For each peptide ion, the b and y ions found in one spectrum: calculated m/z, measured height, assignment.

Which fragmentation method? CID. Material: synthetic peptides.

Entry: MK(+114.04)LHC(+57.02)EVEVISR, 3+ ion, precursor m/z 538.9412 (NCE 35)
175.119  55 <y1>
237.655  14 <y4++>
262.151  164 <y2>
302.177  27 <y5++>
312.668  68 <b4++>
351.711  68 <y6++>
374.186  192 <b2>
375.235  480 <y3>
392.683  123 <b5++>
416.232  27 <y7++>
457.205  644 <b6++>
474.303  603 <y4>
487.270  164 <b3>
496.247  438 <y8++>
506.739  959 <b7++>
564.777  137 <y9++>
571.260  781 <b8++>
603.346  1000 <y5>
621.319  959 <y10++>
624.329  260 <b4>
677.336  151 <b10++>
702.414  466 <y6>
720.852  27 <b11++>
742.388  493 <y11++>
784.359  27 <b5>
831.457  110 <y7>
913.402  68 <b6>
991.488  82 <y8>
1012.470  41 <b7>
1141.513  14 <b8>

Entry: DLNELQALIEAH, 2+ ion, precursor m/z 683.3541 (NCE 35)
227.114  97 <y2>
229.118  32 <b2>
327.184  21 <y6++>
343.161  75 <b3>
356.156  720 <y3>
391.214  21 <y7++>
469.241  1000 <y4>
472.204  344 <b4>
512.277  54 <y9++>
569.299  548 <y10++>
582.325  462 <y5>
585.288  505 <b5>
625.841  204 <y11++>
653.362  753 <y6>
713.346  226 <b6>
781.420  882 <y7>
784.384  269 <b7>
894.504  709 <y8>
897.468  807 <b8>
1010.552  839 <b9>
1023.547  161 <y9>
1137.590  215 <y10>
1139.594  129 <b10>
1210.631  86 <b11>

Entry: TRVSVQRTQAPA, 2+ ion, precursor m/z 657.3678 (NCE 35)
187.108  114 <y2>
258.145  171 <y3>
322.180  29 <y6++>
357.224  57 <b3>
386.203  57 <y4>
414.246  200 <b7++>
435.743  57 <y8++>
444.257  114 <b4>
464.770  57 <b8++>
479.259  86 <y9++>
487.251  57 <y5>
528.799  600 <b9++>
543.325  286 <b5>
564.318  514 <b10++>
606.844  143 <y11++>
612.844  1000 <b11++>
643.352  229 <y6>
671.383  229 <b6>
771.411  200 <y7>
827.485  57 <b7>
870.479  143 <y8>
957.511  428 <y9>
1056.580  543 <y10>
1127.628  29 <b10>

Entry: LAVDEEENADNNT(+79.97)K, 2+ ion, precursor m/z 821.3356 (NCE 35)
284.197  60 <b3>
328.127  20 <y2>
399.224  230 <b4>
428.663  20 <y7++>
442.170  70 <y3>
493.185  30 <y8++>
528.266  120 <b5>
556.213  470 <y4>
557.706  80 <y9++>
622.227  10 <y10++>
657.309  270 <b6>
671.240  1000 <y5>
679.741  90 <y11++>
729.275  830 <y12++>
742.277  690 <y6>
764.794  270 <y13++>
786.352  410 <b7>
856.320  800 <y7>
900.395  180 <b8>
971.432  250 <b9>
985.362  330 <y8>
1086.459  270 <b10>
1114.405  360 <y9>
1200.501  60 <b11>
1243.447  250 <y10>
1314.544  100 <b12>
1358.474  530 <y11>
1457.543  50 <y12>
1495.558  10 <b13>
1528.580  10 <y13>

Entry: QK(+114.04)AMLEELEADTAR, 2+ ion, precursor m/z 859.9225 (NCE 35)
246.156  10 <y2>
347.204  410 <y3>
371.204  50 <b2>
442.241  70 <b3>
462.231  390 <y4>
472.729  20 <b7++>
533.268  710 <y5>
573.281  20 <b4>
629.311  10 <b10++>
639.306  20 <y11++>
662.310  720 <y6>
674.824  10 <y12++>
686.365  70 <b5>
737.348  20 <b12++>
772.867  30 <b13++>
775.394  670 <y7>
795.893  120 <y13++>
815.408  100 <b6>
904.437  770 <y8>
944.451  40 <b7>
1033.480  1000 <y9>
1057.535  70 <b8>
1146.564  750 <y10>
1186.577  70 <b9>
1257.614  40 <b10>
1277.604  500 <y11>
1348.641  590 <y12>
1372.641  30 <b11>
1473.689  20 <b12>
1544.726  20 <b13>

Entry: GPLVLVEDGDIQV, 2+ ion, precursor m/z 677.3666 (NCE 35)
246.145  143 <y2>
268.166  86 <b3>
359.229  43 <y3>
367.234  471 <b4>
474.256  57 <y4>
480.318  471 <b5>
531.277  86 <y5>
579.386  1000 <b6>
646.304  443 <y6>
708.429  343 <b7>
775.347  657 <y7>
823.456  114 <b8>
874.415  371 <y8>
880.477  29 <b9>
987.499  643 <y9>
995.504  286 <b10>
1086.568  57 <y10>
1108.589  443 <b11>
1236.647  129 <b12>

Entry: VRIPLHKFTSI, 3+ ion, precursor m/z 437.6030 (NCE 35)
132.102  40 <y1>
185.134  20 <b3++>
219.134  90 <y2>
256.177  50 <b2>
290.202  20 <b5++>
320.182  20 <y3>
358.732  150 <b6++>
366.706  210 <y6++>
369.261  150 <b3>
422.779  1000 <b7++>
466.314  50 <b4>
467.250  20 <y4>
471.774  20 <y8++>
496.314  130 <b8++>
528.316  40 <y9++>
546.837  260 <b9++>
579.398  280 <b5>
590.353  420 <b10++>
595.345  160 <y5>
606.367  30 <y10++>
716.457  110 <b6>
732.404  100 <y6>

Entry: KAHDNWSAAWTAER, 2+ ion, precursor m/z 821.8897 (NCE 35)
337.198  40 <b3>
375.199  50 <y3>
420.193  20 <b7++>
446.220  40 <y8++>
452.225  230 <b4>
455.712  10 <b8++>
476.246  140 <y4>
491.230  30 <b9++>
566.268  50 <b5>
584.270  20 <b10++>
596.281  50 <y10++>
653.794  20 <y11++>
662.326  170 <y5>
670.313  30 <b12++>
722.324  1000 <y12++>
733.363  240 <y6>
734.834  90 <b13++>
752.347  120 <b6>
757.842  560 <y13++>
804.400  920 <y7>
839.379  20 <b7>
891.432  440 <y8>
910.417  60 <b8>
981.454  110 <b9>
1077.511  280 <y9>
1167.533  100 <b10>
1191.554  660 <y10>
1268.581  50 <b11>
1306.581  380 <y11>
1339.618  30 <b12>
1443.640  50 <y12>
1468.660  90 <b13>
1514.677  30 <y13>

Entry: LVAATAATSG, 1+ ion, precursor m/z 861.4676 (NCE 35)
355.234  48 <b4>
456.282  95 <b5>
507.241  95 <y6>
527.319  357 <b6>
578.278  167 <y7>
598.356  667 <b7>
649.315  190 <y8>
699.404  952 <b8>
786.436  1000 <b9>

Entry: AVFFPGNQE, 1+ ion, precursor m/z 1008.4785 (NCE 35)
544.236  1000 <y5>
691.305  370 <y6>
733.367  60 <b7>
838.373  120 <y7>
861.425  170 <b8>

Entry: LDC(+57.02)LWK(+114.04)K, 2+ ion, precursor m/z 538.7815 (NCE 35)
229.118  130 <b2>
389.251  780 <y2>
424.726  800 <y5++>
465.729  10 <b6++>
482.239  1000 <y6++>
502.233  180 <b4>
575.330  910 <y3>
688.414  480 <y4>
848.445  450 <y5>
930.450  220 <b6>
963.472  100 <y6>

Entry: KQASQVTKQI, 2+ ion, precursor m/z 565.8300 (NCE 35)
257.161  40 <b2>
260.160  180 <y2>
328.198  40 <b3>
388.255  120 <y3>
415.230  30 <b4>
436.253  80 <b8++>
489.303  190 <y4>
500.283  740 <b9++>
501.783  60 <y9++>
543.289  220 <b5>
588.372  70 <y5>
642.357  290 <b6>
716.430  30 <y6>
743.405  340 <b7>
803.462  110 <y7>
871.500  1000 <b8>
874.499  200 <y8>
1002.558  180 <y9>

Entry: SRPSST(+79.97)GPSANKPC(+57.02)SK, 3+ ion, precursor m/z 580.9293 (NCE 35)
234.145  20 <y2>
244.140  80 <b2>
310.165  40 <y5++>
367.187  40 <y6++>
394.175  20 <y3>
402.705  120 <y7++>
425.676  10 <b8++>
428.225  40 <b4>
446.221  20 <y8++>
469.192  20 <b9++>
491.228  240 <y4>
494.748  120 <y9++>
504.711  30 <b10++>
515.257  70 <b5>
523.258  1000 <y10++>
561.732  70 <b11++>
613.765  20 <y11++>
619.323  60 <y5>
625.780  20 <b12++>
657.281  20 <y12++>
696.271  60 <b6>
700.797  100 <y13++>
733.366  150 <y6>
749.324  130 <y14++>
753.293  30 <b7>
754.322  50 <b14++>
797.838  110 <b15++>
804.403  50 <y7>
891.435  50 <y8>
988.488  20 <y9>
1008.415  10 <b10>

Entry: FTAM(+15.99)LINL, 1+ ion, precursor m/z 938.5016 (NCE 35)
320.160  40 <b3>
359.229  40 <y3>
467.196  60 <b4>
580.280  240 <b5>
619.348  120 <y5>
690.385  130 <y6>
693.364  1000 <b6>
791.433  200 <y7>
807.407  510 <b7>